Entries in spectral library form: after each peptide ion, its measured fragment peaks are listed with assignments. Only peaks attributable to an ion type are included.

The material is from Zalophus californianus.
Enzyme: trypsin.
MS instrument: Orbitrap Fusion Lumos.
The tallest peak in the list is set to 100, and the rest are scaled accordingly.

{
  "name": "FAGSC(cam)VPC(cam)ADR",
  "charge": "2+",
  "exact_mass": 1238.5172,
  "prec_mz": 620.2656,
  "x": [120.081, 133.043, 175.119, 191.118, 219.113, 287.081, 305.092, 361.182, 601.238, 618.268, 717.335, 877.369, 964.400, 1021.422],
  "intensity": [43, 7, 17, 29, 15, 9, 6, 6, 8, 100, 23, 22, 9, 45],
  "assignment": ["immonium F", "immonium C(cam)", "y1", "a2", "b2", "internal GSC(cam)-H2O", "internal GSC(cam)", "y3", "y5-NH3", "y5", "y6", "y7", "y8", "y9"]
}
P(correct): 99%

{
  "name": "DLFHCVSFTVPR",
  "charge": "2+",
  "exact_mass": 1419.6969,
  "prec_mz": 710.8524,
  "x": [110.071, 120.081, 158.092, 175.119, 187.108, 201.123, 221.129, 229.119, 241.076, 249.124, 255.146, 257.140, 272.172, 285.135, 340.147, 371.243, 388.145, 472.289, 485.253, 513.249, 514.266, 523.268, 596.802, 616.259, 619.356, 706.391, 715.331, 805.460, 908.470, 1045.530, 1192.595],
  "intensity": [62, 52, 5, 20, 4, 32, 7, 13, 15, 5, 15, 7, 16, 13, 3, 4, 7, 7, 7, 12, 4, 35, 7, 10, 8, 30, 5, 40, 100, 41, 9],
  "assignment": ["immonium H", "immonium F", "y1-NH3", "y1", "internal VS", "a2", "internal FT-CO", "b2", "internal HC", "internal FT", "y2-NH3", "internal FH-CO", "y2", "internal FH", "internal HCV", "y3", "internal FHC", "y4", "a4", "b4", "y9-H2O 2+", "y9 2+", "y10 2+", "b5", "y5", "y6", "b6", "y7", "y8", "y9", "y10"]
}
P(correct): 99%